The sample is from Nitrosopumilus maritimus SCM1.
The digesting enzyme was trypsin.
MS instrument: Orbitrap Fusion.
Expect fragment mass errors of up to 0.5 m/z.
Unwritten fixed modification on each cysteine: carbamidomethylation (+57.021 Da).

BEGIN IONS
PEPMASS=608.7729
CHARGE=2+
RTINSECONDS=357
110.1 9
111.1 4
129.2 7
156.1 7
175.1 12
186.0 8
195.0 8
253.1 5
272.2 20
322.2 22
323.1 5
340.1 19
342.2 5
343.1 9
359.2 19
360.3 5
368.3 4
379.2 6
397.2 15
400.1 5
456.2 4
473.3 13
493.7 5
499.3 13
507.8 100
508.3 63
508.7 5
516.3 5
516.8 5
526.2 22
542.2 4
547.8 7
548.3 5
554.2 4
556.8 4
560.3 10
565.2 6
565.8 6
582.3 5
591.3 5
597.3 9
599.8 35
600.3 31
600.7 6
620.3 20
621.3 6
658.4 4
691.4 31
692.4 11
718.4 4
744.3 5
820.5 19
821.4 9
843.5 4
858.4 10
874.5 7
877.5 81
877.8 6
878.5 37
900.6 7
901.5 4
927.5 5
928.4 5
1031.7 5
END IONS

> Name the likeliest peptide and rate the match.
SDHGEAFNPSR - secure

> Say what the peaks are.
507.8 (y9^2); 877.5 (y8); 599.8 (prec-H2O^2); 691.4 (y6); 526.2 (b5); 322.2 (b3-H2O); 620.3 (y5); 820.5 (y7); 359.2 (y3); 340.1 (b3); 397.2 (b4); 473.3 (y4); 175.1 (a2 or y1); 692.4 (y6 M+1); 858.4 (b8); 821.4 (y7 M+1); 110.1 (Imm-H); 597.3 (b6); 621.3 (y5 M+1); 565.2 (y10^2); 379.2 (b4-H2O); 927.5 (a9); 744.3 (b7); 342.2 (y3-NH3); 360.3 (y3 M+1); 456.2 (y4-NH3)

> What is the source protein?
Multifunctional fusion protein (rpo1C, A9A460), residues 857 to 867.

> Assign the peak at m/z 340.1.
The ion observed at m/z 340.1 is b3. It represents the first 3 residues (SDH), charge 1+.

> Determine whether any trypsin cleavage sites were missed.
None present.

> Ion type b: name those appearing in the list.
b3, b4, b5, b6, b7 and b8.